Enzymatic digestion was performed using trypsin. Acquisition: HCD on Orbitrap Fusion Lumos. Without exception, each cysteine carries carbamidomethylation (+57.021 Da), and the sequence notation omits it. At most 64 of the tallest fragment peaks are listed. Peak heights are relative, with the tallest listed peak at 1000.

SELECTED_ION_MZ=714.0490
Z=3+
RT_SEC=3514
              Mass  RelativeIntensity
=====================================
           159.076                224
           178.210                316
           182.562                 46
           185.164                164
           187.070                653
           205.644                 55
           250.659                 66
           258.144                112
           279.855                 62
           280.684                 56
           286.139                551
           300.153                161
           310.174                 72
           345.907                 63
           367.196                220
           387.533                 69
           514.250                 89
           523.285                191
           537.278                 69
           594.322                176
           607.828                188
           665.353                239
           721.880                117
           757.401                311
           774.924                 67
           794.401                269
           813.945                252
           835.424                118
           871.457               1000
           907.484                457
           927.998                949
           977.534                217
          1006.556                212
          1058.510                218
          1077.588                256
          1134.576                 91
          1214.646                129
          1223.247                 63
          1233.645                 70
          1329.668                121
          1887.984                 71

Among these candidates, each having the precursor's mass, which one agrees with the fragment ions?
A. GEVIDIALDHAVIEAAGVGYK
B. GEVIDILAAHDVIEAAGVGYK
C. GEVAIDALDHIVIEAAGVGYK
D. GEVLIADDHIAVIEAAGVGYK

Option A. How many b and y ions does each candidate match? 23 for A, 19 for B, 14 for C and 17 for D.

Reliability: 99%
Labelled peaks: {"a(2)": 159.076, "b(2)": 187.070, "a(3)": 258.144, "b(3)": 286.139, "internal DIA": 300.153, "y(2)": 310.174, "y(3)": 367.196, "b(5)": 514.250, "y(5)": 523.285, "y(6)": 594.322, "y(12)++": 607.828, "y(7)": 665.353, "y(14)++": 721.880, "y(15)++": 757.401, "y(8)": 794.401, "y(16)++": 813.945, "y(17)++": 871.457, "y(9)": 907.484, "y(18)++": 927.998, "y(19)++": 977.534, "y(10)": 1006.556, "y(11)": 1077.588, "b(11)": 1134.576, "y(12)": 1214.646, "b(12)": 1233.645, "y(13)": 1329.668}